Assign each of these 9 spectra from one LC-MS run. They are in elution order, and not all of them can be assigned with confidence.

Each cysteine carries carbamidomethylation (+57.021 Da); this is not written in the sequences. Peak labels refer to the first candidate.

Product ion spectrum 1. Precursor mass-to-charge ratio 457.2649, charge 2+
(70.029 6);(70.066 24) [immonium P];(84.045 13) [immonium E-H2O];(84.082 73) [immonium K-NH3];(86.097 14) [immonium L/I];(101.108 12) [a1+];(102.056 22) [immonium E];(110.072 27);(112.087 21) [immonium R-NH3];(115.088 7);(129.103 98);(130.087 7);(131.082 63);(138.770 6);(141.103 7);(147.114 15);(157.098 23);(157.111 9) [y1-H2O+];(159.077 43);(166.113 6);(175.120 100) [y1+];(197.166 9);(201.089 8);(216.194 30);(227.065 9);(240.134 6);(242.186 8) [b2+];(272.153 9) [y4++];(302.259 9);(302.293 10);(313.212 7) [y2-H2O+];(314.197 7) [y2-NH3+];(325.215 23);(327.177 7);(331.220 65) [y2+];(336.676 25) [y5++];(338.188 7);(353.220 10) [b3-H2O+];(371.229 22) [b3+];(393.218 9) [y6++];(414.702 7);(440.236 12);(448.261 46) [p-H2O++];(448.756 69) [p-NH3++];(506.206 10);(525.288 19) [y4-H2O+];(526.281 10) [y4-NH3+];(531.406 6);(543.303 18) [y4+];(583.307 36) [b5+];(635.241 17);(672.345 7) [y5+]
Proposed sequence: KLEPDRR
Confidence: 0.70
Lower-ranked matches: -

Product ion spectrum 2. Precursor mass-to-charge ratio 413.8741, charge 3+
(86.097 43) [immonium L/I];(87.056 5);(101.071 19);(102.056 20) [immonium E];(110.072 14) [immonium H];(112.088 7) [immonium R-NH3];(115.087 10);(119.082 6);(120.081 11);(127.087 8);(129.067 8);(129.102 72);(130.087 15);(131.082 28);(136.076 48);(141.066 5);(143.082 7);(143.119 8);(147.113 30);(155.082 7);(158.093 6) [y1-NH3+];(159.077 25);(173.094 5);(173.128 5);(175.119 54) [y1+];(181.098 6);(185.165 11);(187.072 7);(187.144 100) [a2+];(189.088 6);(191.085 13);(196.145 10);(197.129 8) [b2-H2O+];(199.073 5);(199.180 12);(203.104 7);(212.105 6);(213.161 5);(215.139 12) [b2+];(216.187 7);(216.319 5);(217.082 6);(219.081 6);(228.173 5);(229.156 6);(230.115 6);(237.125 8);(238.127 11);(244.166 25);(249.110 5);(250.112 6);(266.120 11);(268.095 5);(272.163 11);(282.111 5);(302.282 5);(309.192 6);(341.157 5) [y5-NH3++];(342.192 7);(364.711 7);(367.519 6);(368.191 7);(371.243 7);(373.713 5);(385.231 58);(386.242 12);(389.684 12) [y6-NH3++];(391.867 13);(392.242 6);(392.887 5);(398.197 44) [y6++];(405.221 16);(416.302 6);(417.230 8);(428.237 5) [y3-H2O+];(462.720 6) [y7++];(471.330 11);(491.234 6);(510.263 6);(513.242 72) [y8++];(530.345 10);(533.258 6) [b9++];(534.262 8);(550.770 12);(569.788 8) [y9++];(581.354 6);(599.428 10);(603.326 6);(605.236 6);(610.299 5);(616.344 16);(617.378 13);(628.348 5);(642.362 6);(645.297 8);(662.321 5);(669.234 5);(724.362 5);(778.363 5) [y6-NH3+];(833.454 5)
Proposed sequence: TLTEPHDRDR
Confidence: 0.85
Lower-ranked matches: -
Molecular formula: C50H82N18O19; Intensity explained: 33%

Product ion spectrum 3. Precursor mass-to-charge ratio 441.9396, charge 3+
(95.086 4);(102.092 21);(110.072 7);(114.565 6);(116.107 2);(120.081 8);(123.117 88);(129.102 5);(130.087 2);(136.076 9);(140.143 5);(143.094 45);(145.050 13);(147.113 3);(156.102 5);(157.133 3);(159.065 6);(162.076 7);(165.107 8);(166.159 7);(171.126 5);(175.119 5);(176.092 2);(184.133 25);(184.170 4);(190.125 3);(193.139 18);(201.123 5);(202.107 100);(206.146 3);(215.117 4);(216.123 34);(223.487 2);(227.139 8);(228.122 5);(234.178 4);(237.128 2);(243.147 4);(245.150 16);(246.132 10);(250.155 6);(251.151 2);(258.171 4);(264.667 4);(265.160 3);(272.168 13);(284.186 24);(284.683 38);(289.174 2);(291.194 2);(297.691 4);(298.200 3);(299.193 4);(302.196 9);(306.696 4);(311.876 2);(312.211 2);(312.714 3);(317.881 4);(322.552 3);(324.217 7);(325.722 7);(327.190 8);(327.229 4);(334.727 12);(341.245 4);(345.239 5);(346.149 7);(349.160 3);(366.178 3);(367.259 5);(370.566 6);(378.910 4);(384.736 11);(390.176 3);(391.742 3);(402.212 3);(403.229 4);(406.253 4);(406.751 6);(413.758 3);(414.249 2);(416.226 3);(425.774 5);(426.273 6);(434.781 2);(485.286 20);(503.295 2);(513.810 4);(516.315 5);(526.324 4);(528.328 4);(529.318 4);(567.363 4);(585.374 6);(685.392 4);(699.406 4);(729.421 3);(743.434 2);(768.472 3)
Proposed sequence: not identified

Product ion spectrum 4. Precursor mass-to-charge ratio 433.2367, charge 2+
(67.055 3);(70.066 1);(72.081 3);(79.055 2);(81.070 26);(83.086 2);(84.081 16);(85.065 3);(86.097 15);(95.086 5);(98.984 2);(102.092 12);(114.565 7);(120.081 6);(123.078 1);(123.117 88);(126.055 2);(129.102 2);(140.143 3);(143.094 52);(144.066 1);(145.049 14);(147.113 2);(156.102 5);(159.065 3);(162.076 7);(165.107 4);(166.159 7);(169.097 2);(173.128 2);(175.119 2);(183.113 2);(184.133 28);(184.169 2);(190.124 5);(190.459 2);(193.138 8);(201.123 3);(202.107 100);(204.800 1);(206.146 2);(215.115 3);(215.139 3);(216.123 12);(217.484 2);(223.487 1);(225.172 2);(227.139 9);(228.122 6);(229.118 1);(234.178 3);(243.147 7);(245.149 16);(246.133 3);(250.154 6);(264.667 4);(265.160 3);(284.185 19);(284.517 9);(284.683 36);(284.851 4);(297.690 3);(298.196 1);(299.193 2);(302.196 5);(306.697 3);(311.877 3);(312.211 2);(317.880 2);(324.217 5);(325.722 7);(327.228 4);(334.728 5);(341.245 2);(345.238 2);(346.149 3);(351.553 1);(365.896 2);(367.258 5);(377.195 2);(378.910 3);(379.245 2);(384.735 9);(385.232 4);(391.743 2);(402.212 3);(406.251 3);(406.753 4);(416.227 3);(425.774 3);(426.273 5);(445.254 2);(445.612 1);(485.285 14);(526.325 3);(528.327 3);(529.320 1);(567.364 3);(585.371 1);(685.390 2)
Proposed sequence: no reliable match

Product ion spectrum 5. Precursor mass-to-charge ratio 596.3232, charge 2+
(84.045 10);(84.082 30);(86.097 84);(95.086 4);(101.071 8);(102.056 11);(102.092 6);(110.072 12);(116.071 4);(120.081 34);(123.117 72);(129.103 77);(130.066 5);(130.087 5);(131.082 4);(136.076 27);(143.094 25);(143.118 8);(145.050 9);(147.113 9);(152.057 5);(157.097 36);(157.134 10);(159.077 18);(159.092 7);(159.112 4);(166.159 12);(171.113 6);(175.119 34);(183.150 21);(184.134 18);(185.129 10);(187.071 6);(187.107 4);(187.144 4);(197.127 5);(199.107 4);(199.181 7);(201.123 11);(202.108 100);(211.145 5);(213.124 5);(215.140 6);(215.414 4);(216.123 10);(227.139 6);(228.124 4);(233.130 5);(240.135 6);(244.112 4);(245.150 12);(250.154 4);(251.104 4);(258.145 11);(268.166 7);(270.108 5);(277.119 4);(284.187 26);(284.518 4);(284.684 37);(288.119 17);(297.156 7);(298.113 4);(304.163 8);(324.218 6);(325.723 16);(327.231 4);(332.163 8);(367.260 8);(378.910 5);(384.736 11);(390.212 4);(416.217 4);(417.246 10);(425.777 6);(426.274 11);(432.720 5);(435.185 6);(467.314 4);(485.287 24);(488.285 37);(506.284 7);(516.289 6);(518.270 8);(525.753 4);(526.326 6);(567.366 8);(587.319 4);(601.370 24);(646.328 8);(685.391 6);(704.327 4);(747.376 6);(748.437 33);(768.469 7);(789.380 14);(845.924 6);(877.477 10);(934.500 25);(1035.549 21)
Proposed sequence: unknown

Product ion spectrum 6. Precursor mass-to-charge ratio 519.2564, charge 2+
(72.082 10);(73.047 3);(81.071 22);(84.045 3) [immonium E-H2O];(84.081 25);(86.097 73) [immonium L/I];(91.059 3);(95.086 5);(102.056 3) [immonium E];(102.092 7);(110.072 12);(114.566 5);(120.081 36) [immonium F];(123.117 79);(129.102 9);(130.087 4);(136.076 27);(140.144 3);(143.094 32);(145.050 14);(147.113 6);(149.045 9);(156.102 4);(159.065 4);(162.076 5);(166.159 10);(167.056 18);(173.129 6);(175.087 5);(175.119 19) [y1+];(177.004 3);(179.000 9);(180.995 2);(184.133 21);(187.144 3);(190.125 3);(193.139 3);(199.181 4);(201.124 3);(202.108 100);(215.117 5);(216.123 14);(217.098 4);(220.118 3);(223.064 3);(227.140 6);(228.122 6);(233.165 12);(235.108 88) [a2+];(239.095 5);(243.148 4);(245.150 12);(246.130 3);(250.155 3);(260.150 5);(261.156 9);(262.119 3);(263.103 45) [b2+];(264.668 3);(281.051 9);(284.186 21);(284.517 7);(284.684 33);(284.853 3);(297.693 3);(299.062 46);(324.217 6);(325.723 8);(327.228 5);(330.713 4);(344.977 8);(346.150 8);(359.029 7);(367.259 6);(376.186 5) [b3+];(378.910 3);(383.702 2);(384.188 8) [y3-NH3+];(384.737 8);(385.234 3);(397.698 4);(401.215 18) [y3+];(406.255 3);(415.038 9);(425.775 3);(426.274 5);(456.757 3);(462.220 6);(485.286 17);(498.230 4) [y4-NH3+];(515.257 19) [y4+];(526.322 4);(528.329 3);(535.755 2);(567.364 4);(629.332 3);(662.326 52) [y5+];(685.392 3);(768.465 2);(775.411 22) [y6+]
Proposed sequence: DFIFNPER
Confidence: 0.75
Lower-ranked matches: -

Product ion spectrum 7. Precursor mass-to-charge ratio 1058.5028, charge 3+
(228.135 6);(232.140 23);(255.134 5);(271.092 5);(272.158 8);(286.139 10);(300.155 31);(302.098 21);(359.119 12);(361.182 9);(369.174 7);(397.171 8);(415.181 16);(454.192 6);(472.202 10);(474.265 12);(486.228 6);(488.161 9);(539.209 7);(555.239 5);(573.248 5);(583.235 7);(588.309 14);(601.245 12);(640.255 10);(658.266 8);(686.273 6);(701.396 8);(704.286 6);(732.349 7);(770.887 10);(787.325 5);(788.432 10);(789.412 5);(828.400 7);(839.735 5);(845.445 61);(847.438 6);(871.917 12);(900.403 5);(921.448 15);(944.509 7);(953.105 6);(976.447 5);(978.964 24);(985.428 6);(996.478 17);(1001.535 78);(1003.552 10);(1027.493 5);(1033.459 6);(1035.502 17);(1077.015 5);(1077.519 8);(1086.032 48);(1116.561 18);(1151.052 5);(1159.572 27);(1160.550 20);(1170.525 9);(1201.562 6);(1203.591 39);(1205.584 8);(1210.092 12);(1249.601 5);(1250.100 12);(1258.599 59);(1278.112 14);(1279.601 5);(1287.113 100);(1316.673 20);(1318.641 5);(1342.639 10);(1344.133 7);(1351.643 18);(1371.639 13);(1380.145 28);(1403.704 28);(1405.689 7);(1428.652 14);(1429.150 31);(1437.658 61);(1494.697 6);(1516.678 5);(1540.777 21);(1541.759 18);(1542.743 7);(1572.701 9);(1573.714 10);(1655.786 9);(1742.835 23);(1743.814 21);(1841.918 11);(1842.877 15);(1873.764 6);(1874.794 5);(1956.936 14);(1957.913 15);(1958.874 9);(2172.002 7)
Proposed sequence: no peptide assigned

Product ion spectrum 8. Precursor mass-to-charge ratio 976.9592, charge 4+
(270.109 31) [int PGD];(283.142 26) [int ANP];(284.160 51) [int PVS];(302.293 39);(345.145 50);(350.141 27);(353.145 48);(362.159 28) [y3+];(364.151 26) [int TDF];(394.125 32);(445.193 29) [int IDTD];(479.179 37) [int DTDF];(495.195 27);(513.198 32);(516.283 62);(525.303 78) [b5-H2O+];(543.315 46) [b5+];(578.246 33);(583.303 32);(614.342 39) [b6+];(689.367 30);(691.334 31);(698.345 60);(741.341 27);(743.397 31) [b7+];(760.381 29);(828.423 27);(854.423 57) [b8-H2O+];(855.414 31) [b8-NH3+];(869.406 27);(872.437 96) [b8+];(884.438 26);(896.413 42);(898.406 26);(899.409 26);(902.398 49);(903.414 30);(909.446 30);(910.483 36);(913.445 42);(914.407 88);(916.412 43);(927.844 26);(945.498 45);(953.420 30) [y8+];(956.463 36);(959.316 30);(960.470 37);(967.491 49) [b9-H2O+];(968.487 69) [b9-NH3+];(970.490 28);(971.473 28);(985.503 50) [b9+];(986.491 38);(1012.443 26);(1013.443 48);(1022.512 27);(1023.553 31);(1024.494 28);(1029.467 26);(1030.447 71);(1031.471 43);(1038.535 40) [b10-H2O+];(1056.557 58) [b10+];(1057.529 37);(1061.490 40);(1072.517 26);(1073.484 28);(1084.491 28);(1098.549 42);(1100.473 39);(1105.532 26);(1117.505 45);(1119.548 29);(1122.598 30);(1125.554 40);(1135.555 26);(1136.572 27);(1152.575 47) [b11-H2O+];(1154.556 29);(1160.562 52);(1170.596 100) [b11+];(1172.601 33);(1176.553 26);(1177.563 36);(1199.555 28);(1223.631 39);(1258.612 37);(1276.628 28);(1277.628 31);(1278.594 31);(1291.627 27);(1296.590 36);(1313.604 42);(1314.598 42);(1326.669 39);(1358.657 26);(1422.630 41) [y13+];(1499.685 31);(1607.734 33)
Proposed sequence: LTQTVAEEIANPVSPESTGSQQTNPGDTVIDTDFVED
Confidence: 0.90
Lower-ranked matches: -
Molecular formula: C164H258N42O68; Intensity explained: 29%

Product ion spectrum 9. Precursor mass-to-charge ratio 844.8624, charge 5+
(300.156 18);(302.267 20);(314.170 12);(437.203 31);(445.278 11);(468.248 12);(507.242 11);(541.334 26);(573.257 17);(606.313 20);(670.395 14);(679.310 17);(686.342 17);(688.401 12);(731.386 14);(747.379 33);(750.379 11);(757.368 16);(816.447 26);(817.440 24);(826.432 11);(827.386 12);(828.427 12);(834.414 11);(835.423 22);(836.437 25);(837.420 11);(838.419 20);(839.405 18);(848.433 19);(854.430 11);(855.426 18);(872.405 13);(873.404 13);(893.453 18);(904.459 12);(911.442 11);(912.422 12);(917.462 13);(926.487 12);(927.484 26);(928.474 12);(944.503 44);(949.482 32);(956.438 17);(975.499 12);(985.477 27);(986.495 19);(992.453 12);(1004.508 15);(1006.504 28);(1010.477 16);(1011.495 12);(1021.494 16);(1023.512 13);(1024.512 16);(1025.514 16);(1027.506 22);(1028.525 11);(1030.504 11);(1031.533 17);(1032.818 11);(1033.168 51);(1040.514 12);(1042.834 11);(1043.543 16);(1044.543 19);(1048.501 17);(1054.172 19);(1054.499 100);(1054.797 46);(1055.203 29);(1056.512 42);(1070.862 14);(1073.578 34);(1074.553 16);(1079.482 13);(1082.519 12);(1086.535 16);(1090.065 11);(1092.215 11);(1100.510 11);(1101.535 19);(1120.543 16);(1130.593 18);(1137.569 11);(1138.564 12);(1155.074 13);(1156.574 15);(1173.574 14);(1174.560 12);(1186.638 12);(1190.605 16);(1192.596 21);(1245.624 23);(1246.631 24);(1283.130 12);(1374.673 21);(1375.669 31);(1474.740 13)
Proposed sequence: not identified

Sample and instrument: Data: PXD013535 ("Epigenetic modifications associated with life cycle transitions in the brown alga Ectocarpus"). The sample is from Ectocarpus siliculosus. Sample details: strain: Ec32; material: histones from isolated nuclei; extract: acid-extracted histones, SDS-PAGE gel band, protease digest. The protein sample was treated with trypsin for digestion. Peptides were fragmented with HCD and the spectra were recorded on Q Exactive HF-X.